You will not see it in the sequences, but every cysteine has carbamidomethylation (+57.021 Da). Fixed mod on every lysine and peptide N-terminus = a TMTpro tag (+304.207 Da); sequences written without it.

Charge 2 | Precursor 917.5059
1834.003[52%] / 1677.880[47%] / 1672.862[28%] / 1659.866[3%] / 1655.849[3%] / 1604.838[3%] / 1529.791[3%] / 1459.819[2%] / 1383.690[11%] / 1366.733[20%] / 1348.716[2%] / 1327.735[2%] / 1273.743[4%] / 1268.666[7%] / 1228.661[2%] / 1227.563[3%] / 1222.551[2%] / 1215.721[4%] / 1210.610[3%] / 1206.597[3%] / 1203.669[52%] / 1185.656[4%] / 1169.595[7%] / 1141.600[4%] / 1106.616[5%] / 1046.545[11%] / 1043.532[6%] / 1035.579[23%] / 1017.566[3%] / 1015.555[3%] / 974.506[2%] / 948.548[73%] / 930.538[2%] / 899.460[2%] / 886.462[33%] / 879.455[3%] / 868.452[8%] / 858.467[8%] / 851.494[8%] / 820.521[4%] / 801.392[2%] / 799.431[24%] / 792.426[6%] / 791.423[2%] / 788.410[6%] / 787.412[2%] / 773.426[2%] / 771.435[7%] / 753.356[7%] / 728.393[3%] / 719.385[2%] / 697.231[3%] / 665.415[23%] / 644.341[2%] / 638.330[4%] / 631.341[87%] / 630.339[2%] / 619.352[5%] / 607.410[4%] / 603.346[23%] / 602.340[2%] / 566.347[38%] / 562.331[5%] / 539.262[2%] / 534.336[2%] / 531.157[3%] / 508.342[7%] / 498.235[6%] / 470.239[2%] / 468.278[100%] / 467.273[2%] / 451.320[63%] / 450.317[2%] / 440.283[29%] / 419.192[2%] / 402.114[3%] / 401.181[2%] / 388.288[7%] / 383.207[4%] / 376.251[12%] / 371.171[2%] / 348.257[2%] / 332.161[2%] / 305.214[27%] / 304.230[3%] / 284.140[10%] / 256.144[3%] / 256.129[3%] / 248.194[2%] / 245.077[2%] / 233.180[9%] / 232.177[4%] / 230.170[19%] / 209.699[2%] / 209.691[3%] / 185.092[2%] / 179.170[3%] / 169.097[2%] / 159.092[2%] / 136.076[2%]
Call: YYPASPWVDK [high]
Modifications: only the fixed ones | Molecular formula: C76[13C]14H130N14[15N]4O22 | Monoisotopic mass: 1832.9958 Da | Error: +0.8 ppm | Matched intensity: 74% | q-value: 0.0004 | Protein: Voltage-dependent calcium channel subunit alpha-2/delta-1 (CACNA2D1, A0A9F2WE81) | Position in protein: 134-143 | Organism: Python bivittatus
Annotated peaks: 136.076 = Y immonium, 159.092 = W immonium, 169.097 = PA internal, 185.092 = SP internal, 256.129 = PAS internal, 256.144 = PW-CO internal, 284.140 = PW internal, 305.214 = cleaved tag, 332.161 = YPA internal, 371.171 = SPW internal, 383.207 = PWV internal, 401.181 = WVD internal, 419.192 = YPAS internal, 440.283 = a1, 451.320 = y1, 468.278 = b1, 470.239 = SPWV internal, 498.235 = PWVD internal, 539.262 = PASPW internal, 566.347 = y2, 602.340 = y8++, 603.346 = a2, 631.341 = b2, 638.330 = PASPWV internal, 665.415 = y3, 728.393 = b3, 771.435 = a4, 799.431 = b4, 851.494 = y4, 858.467 = a5, 868.452 = b5-H2O, 886.462 = b5, 930.538 = y5-H2O, 948.548 = y5, 1017.566 = y6-H2O, 1035.579 = y6, 1106.616 = y7, 1141.600 = a7, 1169.595 = b7, 1185.656 = y8-H2O, 1203.669 = y8, 1268.666 = b8, 1348.716 = y9-H2O, 1366.733 = y9, 1383.690 = b9, 1834.003 = parent

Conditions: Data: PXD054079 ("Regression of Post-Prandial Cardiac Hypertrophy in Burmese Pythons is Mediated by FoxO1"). The material is from Python bivittatus. Sample conditions: material: heart ventricle tissue; mixed: pooled feeding timepoints (TMT multiplex). The protease used was trypsin. Tandem mass spectra were obtained on Q Exactive HF-X. Fragment peaks have been charge-reduced to 1+ wherever their charge could be determined.